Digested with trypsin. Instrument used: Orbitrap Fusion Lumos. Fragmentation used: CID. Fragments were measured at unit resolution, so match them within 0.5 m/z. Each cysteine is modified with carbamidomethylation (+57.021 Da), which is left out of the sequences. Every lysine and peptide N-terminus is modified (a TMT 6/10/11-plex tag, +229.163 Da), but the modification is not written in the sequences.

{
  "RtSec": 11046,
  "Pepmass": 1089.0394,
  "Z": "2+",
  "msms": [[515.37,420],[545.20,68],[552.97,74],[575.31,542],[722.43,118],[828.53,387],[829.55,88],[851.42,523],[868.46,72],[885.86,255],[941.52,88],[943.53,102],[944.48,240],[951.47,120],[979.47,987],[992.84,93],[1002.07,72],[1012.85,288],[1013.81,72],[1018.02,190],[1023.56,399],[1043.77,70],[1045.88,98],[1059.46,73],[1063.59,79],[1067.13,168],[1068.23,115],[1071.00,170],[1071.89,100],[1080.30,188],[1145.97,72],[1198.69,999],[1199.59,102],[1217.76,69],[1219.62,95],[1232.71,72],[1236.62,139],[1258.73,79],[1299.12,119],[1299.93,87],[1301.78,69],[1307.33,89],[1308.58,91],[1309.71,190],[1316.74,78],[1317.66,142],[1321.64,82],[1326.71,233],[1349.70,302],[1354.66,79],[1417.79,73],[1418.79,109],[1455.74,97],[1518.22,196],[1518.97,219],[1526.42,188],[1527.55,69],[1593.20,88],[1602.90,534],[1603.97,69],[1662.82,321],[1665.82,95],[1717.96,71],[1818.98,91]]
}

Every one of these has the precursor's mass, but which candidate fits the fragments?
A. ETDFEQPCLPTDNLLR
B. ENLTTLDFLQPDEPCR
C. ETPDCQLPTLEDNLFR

Option A.

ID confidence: 0.99
What each peak is: y4 = 515.37, b3 = 575.31, b4 = 722.43, y7 = 828.53, y7 iso1 = 829.55, b5 = 851.42, y8 = 941.52, a6 = 951.47, b6 = 979.47, b7-NH3 = 1059.46, precursor-H2O^2 = 1080.30, y10 = 1198.69, y10 iso1 = 1199.59, b8-NH3 = 1219.62, b8 = 1236.62, y11-NH3 = 1309.71, y11 = 1326.71, b9 = 1349.70, a10 = 1418.79, y12 = 1455.74, y13 = 1602.90, y13 iso1 = 1603.97, b12 = 1662.82, y14 = 1717.96, y15 = 1818.98